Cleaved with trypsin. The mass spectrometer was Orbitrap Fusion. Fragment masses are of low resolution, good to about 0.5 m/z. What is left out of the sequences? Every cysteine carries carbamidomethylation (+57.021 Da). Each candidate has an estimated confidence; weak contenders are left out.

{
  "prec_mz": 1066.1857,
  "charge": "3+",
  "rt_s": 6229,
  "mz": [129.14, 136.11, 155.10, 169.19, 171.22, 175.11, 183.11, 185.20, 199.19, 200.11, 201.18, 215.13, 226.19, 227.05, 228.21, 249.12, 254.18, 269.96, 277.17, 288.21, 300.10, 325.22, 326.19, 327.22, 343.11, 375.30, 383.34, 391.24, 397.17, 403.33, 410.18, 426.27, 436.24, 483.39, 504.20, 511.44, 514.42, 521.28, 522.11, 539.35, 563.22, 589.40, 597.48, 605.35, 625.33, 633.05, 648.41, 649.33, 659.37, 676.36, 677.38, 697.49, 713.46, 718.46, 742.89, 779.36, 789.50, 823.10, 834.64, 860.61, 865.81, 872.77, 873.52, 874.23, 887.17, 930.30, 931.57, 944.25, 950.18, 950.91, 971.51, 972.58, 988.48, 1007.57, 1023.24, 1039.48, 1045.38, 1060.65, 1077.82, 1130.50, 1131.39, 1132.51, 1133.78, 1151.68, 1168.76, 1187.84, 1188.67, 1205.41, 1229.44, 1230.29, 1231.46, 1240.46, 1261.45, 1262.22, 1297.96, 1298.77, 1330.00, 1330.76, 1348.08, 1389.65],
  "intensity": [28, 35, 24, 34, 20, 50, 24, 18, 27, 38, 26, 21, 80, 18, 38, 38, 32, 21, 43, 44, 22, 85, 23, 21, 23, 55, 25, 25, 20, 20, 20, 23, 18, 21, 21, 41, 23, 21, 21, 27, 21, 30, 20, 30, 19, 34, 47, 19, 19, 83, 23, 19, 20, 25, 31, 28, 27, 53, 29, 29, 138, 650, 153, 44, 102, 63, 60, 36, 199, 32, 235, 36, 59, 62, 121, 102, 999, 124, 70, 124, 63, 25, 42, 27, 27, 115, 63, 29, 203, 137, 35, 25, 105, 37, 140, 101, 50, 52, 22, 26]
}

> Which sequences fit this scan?
#1 LGDGPVHM(+15.99)DTLGEDVREEVAEAAALTESLR (confidence 0.99)

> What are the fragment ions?
175.11  y(1)
288.21  y(2)
375.30  y(3)
504.20  y(4)
718.46  y(6)
789.50  y(7)
860.61  y(8)
931.57  y(9)
1060.65  y(10)
872.77  y(16)++
1023.24  y(19)++
1130.50  y(21)++
1187.84  y(22)++
1261.45  y(23)++
887.17  y(24)+++
971.51  y(27)+++
171.22  b(2)
343.11  b(4)
539.35  b(6)
676.36  b(7)
1039.48  b(10)
1133.78  b(21)++
325.22  b(4)-H2O
521.28  b(6)-H2O
677.38  b(7) isotope

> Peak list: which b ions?
b2, b4, b6, b7, b10 and b21.

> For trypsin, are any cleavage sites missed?
After R16; 1 in total.

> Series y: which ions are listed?
y1, y2, y3, y4, y6, y7, y8, y9, y10, y16, y19, y21, y22, y23, y24 and y27.